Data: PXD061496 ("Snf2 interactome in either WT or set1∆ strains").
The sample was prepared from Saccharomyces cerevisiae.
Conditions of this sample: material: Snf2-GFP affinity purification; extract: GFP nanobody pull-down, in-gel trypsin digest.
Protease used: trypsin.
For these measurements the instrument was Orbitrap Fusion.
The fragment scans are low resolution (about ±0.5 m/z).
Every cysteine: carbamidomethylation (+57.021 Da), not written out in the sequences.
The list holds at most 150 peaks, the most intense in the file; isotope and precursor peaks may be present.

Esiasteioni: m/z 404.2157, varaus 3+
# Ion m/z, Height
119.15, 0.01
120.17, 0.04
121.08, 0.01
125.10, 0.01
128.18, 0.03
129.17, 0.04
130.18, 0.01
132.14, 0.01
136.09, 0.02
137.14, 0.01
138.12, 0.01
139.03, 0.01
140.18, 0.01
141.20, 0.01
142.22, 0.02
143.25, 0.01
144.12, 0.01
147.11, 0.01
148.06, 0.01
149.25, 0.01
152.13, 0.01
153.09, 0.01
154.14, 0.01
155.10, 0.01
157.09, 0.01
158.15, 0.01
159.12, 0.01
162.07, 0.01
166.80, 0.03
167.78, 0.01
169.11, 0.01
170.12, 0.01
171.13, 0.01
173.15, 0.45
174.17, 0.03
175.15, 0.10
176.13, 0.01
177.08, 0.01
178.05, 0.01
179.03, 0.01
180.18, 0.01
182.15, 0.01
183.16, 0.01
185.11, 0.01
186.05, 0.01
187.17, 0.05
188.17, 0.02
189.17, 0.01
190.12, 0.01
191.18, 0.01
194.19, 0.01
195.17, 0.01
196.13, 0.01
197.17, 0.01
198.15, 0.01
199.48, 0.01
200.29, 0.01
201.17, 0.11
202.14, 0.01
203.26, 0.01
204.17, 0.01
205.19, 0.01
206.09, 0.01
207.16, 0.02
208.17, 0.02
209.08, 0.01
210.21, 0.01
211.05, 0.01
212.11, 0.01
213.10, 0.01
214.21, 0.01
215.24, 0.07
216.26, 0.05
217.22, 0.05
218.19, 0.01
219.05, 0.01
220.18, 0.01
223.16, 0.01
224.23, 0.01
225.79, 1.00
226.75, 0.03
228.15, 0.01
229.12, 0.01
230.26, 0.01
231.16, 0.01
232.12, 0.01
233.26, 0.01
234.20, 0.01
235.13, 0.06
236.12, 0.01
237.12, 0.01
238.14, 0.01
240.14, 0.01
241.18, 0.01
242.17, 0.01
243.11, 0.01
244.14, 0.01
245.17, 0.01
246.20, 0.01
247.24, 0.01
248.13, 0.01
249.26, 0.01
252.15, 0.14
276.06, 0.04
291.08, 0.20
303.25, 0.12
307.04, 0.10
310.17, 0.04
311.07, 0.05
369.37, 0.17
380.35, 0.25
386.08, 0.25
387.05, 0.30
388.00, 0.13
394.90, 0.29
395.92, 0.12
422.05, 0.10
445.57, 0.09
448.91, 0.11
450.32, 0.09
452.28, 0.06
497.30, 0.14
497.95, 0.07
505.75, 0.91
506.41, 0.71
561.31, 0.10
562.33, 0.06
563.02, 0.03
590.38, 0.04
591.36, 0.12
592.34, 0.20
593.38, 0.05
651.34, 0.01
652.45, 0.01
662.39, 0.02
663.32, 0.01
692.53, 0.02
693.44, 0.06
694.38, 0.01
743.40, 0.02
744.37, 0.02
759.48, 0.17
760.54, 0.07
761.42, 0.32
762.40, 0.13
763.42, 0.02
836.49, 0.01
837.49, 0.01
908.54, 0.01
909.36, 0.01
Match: SINHPPDFKR
Probability: 99%
Formula: C54H83N17O15 | Theoretical neutral mass: 1209.6255 Da | Backbone bonds with an ion: 6 of 9 | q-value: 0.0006
Fragment assignments: {"120.17": "Imm-F", "173.15": "a2+", "175.15": "y1+", "201.17": "b2+", "225.79": "y3++", "303.25": "y2+", "380.35": "y6++", "448.91": "y7++", "450.32": "y3+", "452.28": "b4+", "505.75": "y8++", "744.37": "b7-NH3+", "759.48": "y6+", "760.54": "y6+ 13C", "761.42": "b7+", "762.40": "b7+ 13C"}